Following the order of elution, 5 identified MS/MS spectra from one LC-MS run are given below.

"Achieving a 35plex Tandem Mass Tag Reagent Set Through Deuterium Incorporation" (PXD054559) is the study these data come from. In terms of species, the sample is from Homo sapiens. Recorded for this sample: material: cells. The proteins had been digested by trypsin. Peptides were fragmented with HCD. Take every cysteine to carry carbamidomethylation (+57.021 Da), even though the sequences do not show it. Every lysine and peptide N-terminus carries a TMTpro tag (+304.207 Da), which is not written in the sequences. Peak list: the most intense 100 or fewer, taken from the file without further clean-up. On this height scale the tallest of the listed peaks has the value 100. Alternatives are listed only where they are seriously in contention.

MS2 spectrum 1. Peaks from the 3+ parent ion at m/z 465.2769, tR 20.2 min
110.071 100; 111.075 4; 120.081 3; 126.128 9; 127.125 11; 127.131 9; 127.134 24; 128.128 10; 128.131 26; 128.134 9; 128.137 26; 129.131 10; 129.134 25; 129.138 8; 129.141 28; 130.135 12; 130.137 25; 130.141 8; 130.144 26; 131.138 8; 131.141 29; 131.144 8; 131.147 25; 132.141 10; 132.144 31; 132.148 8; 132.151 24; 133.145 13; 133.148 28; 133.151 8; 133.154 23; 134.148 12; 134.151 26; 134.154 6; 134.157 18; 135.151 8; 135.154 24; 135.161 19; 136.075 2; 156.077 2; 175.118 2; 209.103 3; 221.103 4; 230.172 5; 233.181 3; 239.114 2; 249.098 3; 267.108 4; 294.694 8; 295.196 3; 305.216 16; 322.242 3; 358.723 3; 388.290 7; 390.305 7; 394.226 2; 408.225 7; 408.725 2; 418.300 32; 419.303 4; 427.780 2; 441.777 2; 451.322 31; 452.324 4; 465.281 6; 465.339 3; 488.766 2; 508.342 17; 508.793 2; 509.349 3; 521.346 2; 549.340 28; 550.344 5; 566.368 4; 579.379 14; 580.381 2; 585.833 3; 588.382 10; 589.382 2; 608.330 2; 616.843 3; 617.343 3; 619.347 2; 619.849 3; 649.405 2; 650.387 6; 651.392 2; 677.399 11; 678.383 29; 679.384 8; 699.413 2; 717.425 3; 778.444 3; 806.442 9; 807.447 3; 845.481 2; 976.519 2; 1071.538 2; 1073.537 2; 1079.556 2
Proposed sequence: IMEHAGK
Confidence: firm
Not ruled out: none close
Modified residues: only the fixed ones
Formula: C49[13C]14H106N12[15N]4O16S
Measured neutral mass: 1392.809 Da
Peak annotations: immonium H = 110.071; immonium H+i = 111.075; tag reporter = 126.128; tag reporter = 127.125; tag reporter = 127.131; tag reporter = 127.134; tag reporter = 128.128; tag reporter = 128.131; tag reporter = 128.134; tag reporter = 128.137; tag reporter = 129.131; tag reporter = 129.134; tag reporter = 129.138; tag reporter = 129.141; tag reporter = 130.135; tag reporter = 130.137; tag reporter = 130.141; tag reporter = 130.144; tag reporter = 131.138; tag reporter = 131.141; tag reporter = 131.144; tag reporter = 131.147; tag reporter = 132.141; tag reporter = 132.144; tag reporter = 132.148; tag reporter = 132.151; tag reporter = 133.145; tag reporter = 133.148; tag reporter = 133.151; tag reporter = 133.154; tag reporter = 134.148; tag reporter = 134.151; tag reporter = 134.154; tag reporter = 134.157; tag reporter = 135.151; tag reporter = 135.154; tag reporter = 135.161; HA internal = 209.103; EH-CO internal = 239.114; EH-H2O internal = 249.098; EH internal = 267.108; intact tag = 305.216; y4(2+) = 358.723; a1 = 390.305; b4(2+) = 408.225; b4(2+)+i = 408.725; b1 = 418.300; b1+i = 419.303; y1 = 451.322; y1+i = 452.324; y6(2+) = 488.766; y2 = 508.342; y2+i = 509.349; a2 = 521.346; b2 = 549.340; b2+i = 550.344; y3 = 579.379; y3+i = 580.381; a3 = 650.387; a3+i = 651.392; b3 = 678.383; b3+i = 679.384; y4-NH3 = 699.413; y5 = 845.481; y6 = 976.519

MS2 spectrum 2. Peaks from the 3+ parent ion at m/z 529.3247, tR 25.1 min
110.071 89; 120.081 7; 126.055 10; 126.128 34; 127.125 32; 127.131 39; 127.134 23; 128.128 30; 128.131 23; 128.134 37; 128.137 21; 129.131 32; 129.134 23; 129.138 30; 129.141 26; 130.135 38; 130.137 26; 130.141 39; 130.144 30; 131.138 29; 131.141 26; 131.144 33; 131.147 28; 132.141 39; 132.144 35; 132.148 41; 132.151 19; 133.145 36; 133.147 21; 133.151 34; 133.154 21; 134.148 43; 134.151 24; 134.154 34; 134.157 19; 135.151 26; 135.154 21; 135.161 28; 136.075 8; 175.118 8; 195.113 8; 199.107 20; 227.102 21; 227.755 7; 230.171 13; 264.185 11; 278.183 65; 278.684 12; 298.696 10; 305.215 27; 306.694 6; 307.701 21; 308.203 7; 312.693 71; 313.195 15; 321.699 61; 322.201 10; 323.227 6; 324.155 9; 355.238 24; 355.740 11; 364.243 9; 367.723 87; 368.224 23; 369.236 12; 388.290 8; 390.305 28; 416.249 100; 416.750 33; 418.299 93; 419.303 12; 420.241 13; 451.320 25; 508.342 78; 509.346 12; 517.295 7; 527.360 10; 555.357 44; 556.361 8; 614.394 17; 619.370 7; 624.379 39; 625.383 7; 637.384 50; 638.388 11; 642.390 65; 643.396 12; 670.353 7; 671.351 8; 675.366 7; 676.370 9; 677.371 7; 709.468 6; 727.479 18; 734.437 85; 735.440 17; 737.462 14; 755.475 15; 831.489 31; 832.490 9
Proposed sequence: IHSLPPEGK
Confidence: firm
Not ruled out: none close
Modified residues: only the fixed ones
Formula: C60[13C]14H122N14[15N]4O19
Measured neutral mass: 1584.952 Da
Peak annotations: immonium H = 110.071; tag reporter = 126.128; tag reporter = 127.125; tag reporter = 127.131; tag reporter = 127.134; tag reporter = 128.128; tag reporter = 128.131; tag reporter = 128.134; tag reporter = 128.137; tag reporter = 129.131; tag reporter = 129.134; tag reporter = 129.138; tag reporter = 129.141; tag reporter = 130.135; tag reporter = 130.137; tag reporter = 130.141; tag reporter = 130.144; tag reporter = 131.138; tag reporter = 131.141; tag reporter = 131.144; tag reporter = 131.147; tag reporter = 132.141; tag reporter = 132.144; tag reporter = 132.148; tag reporter = 132.151; tag reporter = 133.145; tag reporter = 133.147; tag reporter = 133.151; tag reporter = 133.154; tag reporter = 134.148; tag reporter = 134.151; tag reporter = 134.154; tag reporter = 134.157; tag reporter = 135.151; tag reporter = 135.154; tag reporter = 135.161; PP internal = 195.113; PE-CO internal = 199.107; PE internal = 227.102; b2(2+) = 278.183; b2(2+)+i = 278.684; intact tag = 305.215; b3-H2O(2+) = 312.693; b3-H2O(2+)+i = 313.195; b3(2+) = 321.699; b3(2+)+i = 322.201; PPE internal = 324.155; y4(2+) = 367.723; y4(2+)+i = 368.224; b4-H2O(2+) = 369.236; a1 = 390.305; y5(2+) = 416.249; y5(2+)+i = 416.750; b1 = 418.299; b1+i = 419.303; y1 = 451.320; y2 = 508.342; y2+i = 509.346; a2 = 527.360; b2 = 555.357; b2+i = 556.361; a3 = 614.394; y3-H2O = 619.370; b3-H2O = 624.379; b3-H2O+i = 625.383; y3 = 637.384; y3+i = 638.388; b3 = 642.390; b3+i = 643.396; a4 = 727.479; y4 = 734.437; y4+i = 735.440; b4-H2O = 737.462; b4 = 755.475; y5 = 831.489; y5+i = 832.490

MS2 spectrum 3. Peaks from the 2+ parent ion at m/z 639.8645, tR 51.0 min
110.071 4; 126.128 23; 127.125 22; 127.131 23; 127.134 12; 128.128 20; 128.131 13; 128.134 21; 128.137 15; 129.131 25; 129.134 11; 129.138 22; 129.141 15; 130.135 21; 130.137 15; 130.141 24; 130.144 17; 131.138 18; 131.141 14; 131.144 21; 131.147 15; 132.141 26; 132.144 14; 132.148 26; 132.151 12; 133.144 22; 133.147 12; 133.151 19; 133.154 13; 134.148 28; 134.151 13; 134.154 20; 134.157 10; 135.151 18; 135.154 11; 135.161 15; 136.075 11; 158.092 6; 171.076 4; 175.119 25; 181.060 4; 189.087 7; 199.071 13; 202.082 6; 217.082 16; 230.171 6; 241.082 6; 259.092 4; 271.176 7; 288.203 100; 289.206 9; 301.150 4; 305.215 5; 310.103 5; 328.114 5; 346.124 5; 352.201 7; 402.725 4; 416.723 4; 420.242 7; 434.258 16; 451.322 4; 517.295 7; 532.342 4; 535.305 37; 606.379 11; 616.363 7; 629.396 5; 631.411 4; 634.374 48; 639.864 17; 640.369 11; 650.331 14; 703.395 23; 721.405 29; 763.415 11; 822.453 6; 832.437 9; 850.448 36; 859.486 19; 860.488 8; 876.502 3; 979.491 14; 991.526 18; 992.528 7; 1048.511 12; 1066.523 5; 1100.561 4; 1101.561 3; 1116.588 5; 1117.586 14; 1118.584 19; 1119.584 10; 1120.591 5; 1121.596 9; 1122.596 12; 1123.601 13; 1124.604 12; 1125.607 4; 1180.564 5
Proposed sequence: DTELLDLR
Confidence: firm
Not ruled out: none close
Modified residues: only the fixed ones
Formula: C49[13C]7H96N12[15N]2O19
Measured neutral mass: 1277.714 Da
Peak annotations: tag reporter = 126.128; tag reporter = 127.125; tag reporter = 127.131; tag reporter = 127.134; tag reporter = 128.128; tag reporter = 128.131; tag reporter = 128.134; tag reporter = 128.137; tag reporter = 129.131; tag reporter = 129.134; tag reporter = 129.138; tag reporter = 129.141; tag reporter = 130.135; tag reporter = 130.137; tag reporter = 130.141; tag reporter = 130.144; tag reporter = 131.138; tag reporter = 131.141; tag reporter = 131.144; tag reporter = 131.147; tag reporter = 132.141; tag reporter = 132.144; tag reporter = 132.148; tag reporter = 132.151; tag reporter = 133.144; tag reporter = 133.147; tag reporter = 133.151; tag reporter = 133.154; tag reporter = 134.148; tag reporter = 134.151; tag reporter = 134.154; tag reporter = 134.157; tag reporter = 135.151; tag reporter = 135.154; tag reporter = 135.161; y1-NH3 = 158.092; y1 = 175.119; y2-NH3 = 271.176; y2 = 288.203; y2+i = 289.206; intact tag = 305.215; b1 = 420.242; y5 = 629.396; prec(2+) = 639.864; prec(2+)+i = 640.369; b3 = 650.331; b4 = 763.415; y7 = 859.486; y7+i = 860.488; b5 = 876.502; b6 = 991.526; b6+i = 992.528

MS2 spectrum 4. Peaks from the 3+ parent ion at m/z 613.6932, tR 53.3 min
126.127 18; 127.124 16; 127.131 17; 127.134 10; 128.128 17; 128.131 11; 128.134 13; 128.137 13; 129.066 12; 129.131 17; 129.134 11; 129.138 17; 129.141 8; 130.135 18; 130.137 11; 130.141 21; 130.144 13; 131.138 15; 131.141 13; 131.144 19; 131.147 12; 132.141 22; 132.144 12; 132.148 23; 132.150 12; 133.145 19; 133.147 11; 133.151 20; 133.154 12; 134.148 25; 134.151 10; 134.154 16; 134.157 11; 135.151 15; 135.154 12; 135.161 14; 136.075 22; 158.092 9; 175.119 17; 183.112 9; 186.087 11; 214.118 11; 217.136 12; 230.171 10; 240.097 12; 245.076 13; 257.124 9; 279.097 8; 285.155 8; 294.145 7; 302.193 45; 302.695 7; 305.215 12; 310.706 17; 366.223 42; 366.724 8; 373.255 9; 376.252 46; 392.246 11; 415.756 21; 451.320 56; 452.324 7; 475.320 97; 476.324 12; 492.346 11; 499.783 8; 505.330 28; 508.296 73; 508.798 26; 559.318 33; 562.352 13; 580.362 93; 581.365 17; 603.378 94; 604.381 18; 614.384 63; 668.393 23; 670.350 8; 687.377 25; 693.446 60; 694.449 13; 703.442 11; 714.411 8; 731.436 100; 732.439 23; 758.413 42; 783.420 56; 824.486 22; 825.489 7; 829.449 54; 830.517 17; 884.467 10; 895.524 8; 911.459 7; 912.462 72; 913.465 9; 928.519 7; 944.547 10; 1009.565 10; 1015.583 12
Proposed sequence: AVQQVNAMIEK
Confidence: firm
Not ruled out: none close
Modified residues: only the fixed ones
Formula: C68[13C]14H141N17[15N]4O23S
Measured neutral mass: 1838.058 Da
Peak annotations: tag reporter = 126.127; tag reporter = 127.124; tag reporter = 127.131; tag reporter = 127.134; tag reporter = 128.128; tag reporter = 128.131; tag reporter = 128.134; tag reporter = 128.137; tag reporter = 129.131; tag reporter = 129.134; tag reporter = 129.138; tag reporter = 129.141; tag reporter = 130.135; tag reporter = 130.137; tag reporter = 130.141; tag reporter = 130.144; tag reporter = 131.138; tag reporter = 131.141; tag reporter = 131.144; tag reporter = 131.147; tag reporter = 132.141; tag reporter = 132.144; tag reporter = 132.148; tag reporter = 132.150; tag reporter = 133.145; tag reporter = 133.147; tag reporter = 133.151; tag reporter = 133.154; tag reporter = 134.148; tag reporter = 134.151; tag reporter = 134.154; tag reporter = 134.157; tag reporter = 135.151; tag reporter = 135.154; tag reporter = 135.161; NA-CO internal = 158.092; NA internal = 186.087; VN internal = 214.118; QQ internal = 257.124; VNA internal = 285.155; intact tag = 305.215; b1 = 376.252; y1 = 451.320; y1+i = 452.324; b2 = 475.320; b2+i = 476.324; y2-H2O = 562.352; y2 = 580.362; y2+i = 581.365; b3 = 603.378; b3+i = 604.381; y3 = 693.446; y3+i = 694.449; a4 = 703.442; b4-NH3 = 714.411; b4 = 731.436; b4+i = 732.439; y4 = 824.486; y4+i = 825.489; y5 = 895.524; b6 = 944.547; y6 = 1009.565; b7 = 1015.583
Likely also present: SLYDEVAAQGEVVR (3+), giving y1 = 175.119; y3 = 373.255; b2 = 505.330; y5 = 559.318; b3 = 668.393; y6 = 687.377; y7 = 758.413; b4 = 783.420; y8 = 829.449; b5 = 912.462; y9 = 928.519

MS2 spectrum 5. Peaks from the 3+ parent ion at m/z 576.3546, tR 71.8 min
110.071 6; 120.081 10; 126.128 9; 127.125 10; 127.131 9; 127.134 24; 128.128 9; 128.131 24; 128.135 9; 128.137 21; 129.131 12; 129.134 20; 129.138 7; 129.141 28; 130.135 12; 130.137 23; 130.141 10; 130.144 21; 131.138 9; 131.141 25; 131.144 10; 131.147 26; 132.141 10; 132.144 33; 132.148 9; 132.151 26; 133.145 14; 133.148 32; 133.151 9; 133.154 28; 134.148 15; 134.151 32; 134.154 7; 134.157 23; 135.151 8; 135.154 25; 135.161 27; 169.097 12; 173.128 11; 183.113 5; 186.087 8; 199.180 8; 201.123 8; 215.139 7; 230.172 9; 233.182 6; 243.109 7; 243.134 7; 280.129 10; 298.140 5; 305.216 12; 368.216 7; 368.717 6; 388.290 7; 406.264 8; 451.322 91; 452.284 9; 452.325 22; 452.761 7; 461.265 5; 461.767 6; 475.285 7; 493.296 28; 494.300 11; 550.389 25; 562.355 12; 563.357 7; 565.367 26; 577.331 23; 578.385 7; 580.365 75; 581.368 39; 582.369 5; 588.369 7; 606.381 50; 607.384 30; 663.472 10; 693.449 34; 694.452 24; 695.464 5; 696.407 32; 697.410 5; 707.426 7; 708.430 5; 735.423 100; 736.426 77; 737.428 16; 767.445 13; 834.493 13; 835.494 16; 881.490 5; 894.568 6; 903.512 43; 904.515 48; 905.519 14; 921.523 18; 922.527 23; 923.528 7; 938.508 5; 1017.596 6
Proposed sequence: TSLEVSLLEK
Confidence: firm
Not ruled out: none close
Modified residues: only the fixed ones
Formula: C65[13C]14H137N13[15N]4O24
Measured neutral mass: 1726.042 Da
Peak annotations: tag reporter = 126.128; tag reporter = 127.125; tag reporter = 127.131; tag reporter = 127.134; tag reporter = 128.128; tag reporter = 128.131; tag reporter = 128.135; tag reporter = 128.137; tag reporter = 129.131; tag reporter = 129.134; tag reporter = 129.138; tag reporter = 129.141; tag reporter = 130.135; tag reporter = 130.137; tag reporter = 130.141; tag reporter = 130.144; tag reporter = 131.138; tag reporter = 131.141; tag reporter = 131.144; tag reporter = 131.147; tag reporter = 132.141; tag reporter = 132.144; tag reporter = 132.148; tag reporter = 132.151; tag reporter = 133.145; tag reporter = 133.148; tag reporter = 133.151; tag reporter = 133.154; tag reporter = 134.148; tag reporter = 134.151; tag reporter = 134.154; tag reporter = 134.157; tag reporter = 135.151; tag reporter = 135.154; tag reporter = 135.161; SL-CO internal = 173.128; SL-H2O internal = 183.113; SL internal = 201.123; LE-CO internal = 215.139; LE internal = 243.134; intact tag = 305.216; b1 = 406.264; y1 = 451.322; y1+i = 452.325; b2-H2O = 475.285; b2 = 493.296; b2+i = 494.300; y2-H2O = 562.355; y2-H2O+i = 563.357; a3 = 578.385; y2 = 580.365; y2+i = 581.368; y2+2i = 582.369; b3-H2O = 588.369; b3 = 606.381; b3+i = 607.384; y3 = 693.449; y3+i = 694.452; a4 = 707.426; a4+i = 708.430; b4 = 735.423; b4+i = 736.426; b4+2i = 737.428; b5 = 834.493; b6-H2O = 903.512; b6-H2O+i = 904.515; b6-H2O+2i = 905.519; b6 = 921.523